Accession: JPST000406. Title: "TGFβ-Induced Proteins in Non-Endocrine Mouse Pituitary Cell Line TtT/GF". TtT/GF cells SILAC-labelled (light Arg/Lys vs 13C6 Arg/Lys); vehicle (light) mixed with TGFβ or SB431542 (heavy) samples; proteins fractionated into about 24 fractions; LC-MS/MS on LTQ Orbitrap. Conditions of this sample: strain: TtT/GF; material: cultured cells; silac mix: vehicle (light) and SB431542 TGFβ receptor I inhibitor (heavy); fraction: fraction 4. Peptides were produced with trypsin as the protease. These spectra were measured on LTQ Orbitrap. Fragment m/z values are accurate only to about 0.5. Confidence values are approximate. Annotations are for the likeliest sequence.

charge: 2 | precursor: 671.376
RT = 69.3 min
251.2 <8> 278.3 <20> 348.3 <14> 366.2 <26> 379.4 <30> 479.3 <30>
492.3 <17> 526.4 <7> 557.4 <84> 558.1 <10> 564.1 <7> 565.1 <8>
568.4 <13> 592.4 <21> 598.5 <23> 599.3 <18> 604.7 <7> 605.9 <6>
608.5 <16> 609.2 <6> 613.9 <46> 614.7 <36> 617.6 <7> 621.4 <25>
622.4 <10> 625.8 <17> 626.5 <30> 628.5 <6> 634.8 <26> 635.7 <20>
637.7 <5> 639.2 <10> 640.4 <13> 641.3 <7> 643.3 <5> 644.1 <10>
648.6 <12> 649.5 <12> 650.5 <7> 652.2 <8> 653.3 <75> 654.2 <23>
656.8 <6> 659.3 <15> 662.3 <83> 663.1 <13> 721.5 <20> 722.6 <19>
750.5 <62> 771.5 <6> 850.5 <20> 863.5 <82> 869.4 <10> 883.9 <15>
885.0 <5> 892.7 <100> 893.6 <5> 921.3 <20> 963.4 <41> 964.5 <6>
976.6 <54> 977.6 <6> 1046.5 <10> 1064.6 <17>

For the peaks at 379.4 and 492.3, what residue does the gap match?
Taking the difference yields 112.9, in agreement with leucine or isoleucine (L/I), residue mass 113.1.

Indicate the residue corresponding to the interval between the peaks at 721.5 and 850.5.
The interval measures 129.0 and matches glutamate (E), residue mass 129.0.

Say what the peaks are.
278.3 y2, 348.3 b3-H2O, 366.2 b3, 379.4 y3, 479.3 b4, 492.3 y4, 557.4 y9++, 592.4 b5, 613.9 y10++, 621.4 y5, 622.4 y5 M+1, 662.3 precursor-H2O++, 721.5 b6, 750.5 y6, 850.5 b7, 863.5 y7, 963.4 b8, 964.5 b8 M+1, 976.6 y8, 977.6 y8 M+1, 1064.6 b9

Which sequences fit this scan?
DLHLLEEITPR(+6)
Match confidence: 99%

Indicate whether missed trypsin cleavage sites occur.
None present.

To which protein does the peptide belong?
Utrophin (Utrn, E9Q6R7), residues 1007 to 1017.

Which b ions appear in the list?
b3, b4, b5, b6, b7, b8 and b9.

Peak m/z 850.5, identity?
m/z 850.5 represents b7, namely the first 7 residues (DLHLLEE), charge 1+.